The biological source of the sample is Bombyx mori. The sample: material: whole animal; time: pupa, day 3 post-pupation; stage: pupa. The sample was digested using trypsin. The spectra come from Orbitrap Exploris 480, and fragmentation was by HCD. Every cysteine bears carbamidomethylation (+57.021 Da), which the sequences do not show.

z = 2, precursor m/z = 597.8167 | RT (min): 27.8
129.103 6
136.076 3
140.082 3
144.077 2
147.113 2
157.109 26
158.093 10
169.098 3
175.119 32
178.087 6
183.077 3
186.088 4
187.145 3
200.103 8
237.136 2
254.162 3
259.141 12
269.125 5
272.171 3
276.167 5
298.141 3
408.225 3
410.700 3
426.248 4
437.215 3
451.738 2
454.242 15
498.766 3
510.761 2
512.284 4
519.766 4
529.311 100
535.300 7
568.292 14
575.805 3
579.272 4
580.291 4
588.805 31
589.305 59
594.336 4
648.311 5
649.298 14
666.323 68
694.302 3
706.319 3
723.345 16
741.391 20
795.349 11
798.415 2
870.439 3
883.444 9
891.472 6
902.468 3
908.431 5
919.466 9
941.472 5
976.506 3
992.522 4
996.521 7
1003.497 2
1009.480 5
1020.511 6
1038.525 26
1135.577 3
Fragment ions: 175.119 (y1 +R); 276.167 (y2 +T); 529.311 (y5 +GPV); 741.391 (y7 +PD); 870.439 (y8 +E); 941.472 (y9 +A); 1038.525 (y10 +P); 519.766 (y10^2); 254.162 (b2 +RP); 454.242 (b4 +AE); 666.323 (b6 +PD); 723.345 (b7 +G); 410.700 (b8^2 +P); 919.466 (b9 +V); 1020.511 (b10 +T); 510.761 (b10^2); 157.109 (y1-H2O); 158.093 (y1-NH3); 259.141 (y2-NH3); 512.284 (y5-NH3); 237.136 (b2-NH3); 437.215 (b4-NH3); 648.311 (b6-H2O); 649.298 (b6-NH3); 706.319 (b7-NH3); 1003.497 (b10-NH3); 426.248 (a4); 891.472 (a9); 992.522 (a10); 589.305 (precursor-NH3^2); 169.098 (internal PA); 298.141 (internal PAE)
Hits:
1. RPAEPDGPVTR (confidence 0.99)
Modifications: none; Chemical formula: C50H83N17O17; Calculated monoisotopic mass: 1193.6153 Da; Precursor mass error: +3.0 ppm; Protein: Carboxylic ester hydrolase (100141431, B0FGV8); Observed mass: 1193.619 Da; Order not shown by the fragments: P5-D6